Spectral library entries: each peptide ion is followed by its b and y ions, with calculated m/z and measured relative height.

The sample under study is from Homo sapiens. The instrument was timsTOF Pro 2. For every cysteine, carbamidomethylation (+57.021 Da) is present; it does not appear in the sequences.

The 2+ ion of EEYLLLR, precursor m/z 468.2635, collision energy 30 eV
806.477:31 y6
677.434:100 y5
514.371:35 y4
422.156:27 b3
401.287:80 y3
288.203:50 y2
259.092:3 b2

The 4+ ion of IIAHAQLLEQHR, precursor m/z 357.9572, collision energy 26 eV
1315.723:3 y11
994.543:22 y8
923.506:21 y7
795.447:24 y6
747.451:14 b7
682.363:25 y5
634.367:30 b6
569.279:100 y4
506.309:20 b5
440.236:41 y3
435.271:27 b4
312.178:34 y2
227.175:31 b2

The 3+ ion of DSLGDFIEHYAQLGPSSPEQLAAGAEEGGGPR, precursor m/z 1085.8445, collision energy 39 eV
1525.724:71 y16
1438.692:46 y15
1214.077:75 b23^2
1178.558:69 b22^2
1143.040:65 b21^2
1086.498:99 b20^2
1084.538:32 y12
1004.490:38 y21^2
971.454:100 y11
940.461:65 y20^2
900.417:68 y10
883.919:79 y19^2
855.408:73 y18^2
829.380:74 y9
772.358:46 y8
763.366:82 y16^2
719.850:58 y15^2
443.236:80 y5
386.215:51 y4

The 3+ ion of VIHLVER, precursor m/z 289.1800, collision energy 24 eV
653.373:39 y5
516.314:100 y4
403.230:34 y3
350.219:15 b3
327.190:25 y5^2
304.162:17 y2

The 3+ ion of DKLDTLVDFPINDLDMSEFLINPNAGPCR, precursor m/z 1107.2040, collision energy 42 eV
1474.711:27 y13
1416.194:40 b25^2
1317.620:28 y23^2
1275.128:58 b22^2
1258.636:37 y11
1218.106:51 b21^2
1161.564:72 b20^2
1137.038:58 y20^2
1111.568:32 y10
1105.022:35 b19^2
1047.536:40 b9
1031.970:53 y18^2
1031.488:59 b18^2
998.484:25 y9
966.967:32 b17^2
923.451:52 b16^2
885.400:56 y8
860.893:59 y15^2
803.379:53 y14^2
800.417:56 b14^2
785.440:72 b7
771.357:100 y7
737.859:49 y13^2
686.372:44 b6
674.304:21 y6
629.822:63 y11^2
560.261:60 y5
489.224:97 y4
443.203:68 y8^2
335.150:38 y2

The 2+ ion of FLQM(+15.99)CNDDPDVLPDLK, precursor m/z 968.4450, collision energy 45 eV
1400.636:7 y12
1351.529:21 b11
1126.563:40 y10
1040.381:55 b8
1011.536:35 y9
925.354:68 b7
896.509:100 y8
696.284:56 b5
684.429:62 y6
585.361:27 y5
536.254:34 b4
472.277:66 y4
389.218:58 b3
261.160:61 b2

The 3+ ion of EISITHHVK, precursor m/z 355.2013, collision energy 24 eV
821.463:43 y7
734.431:44 y6
621.347:75 y5
520.299:53 y4
467.777:73 y8^2
411.235:100 y7^2
383.240:36 y3
246.181:57 y2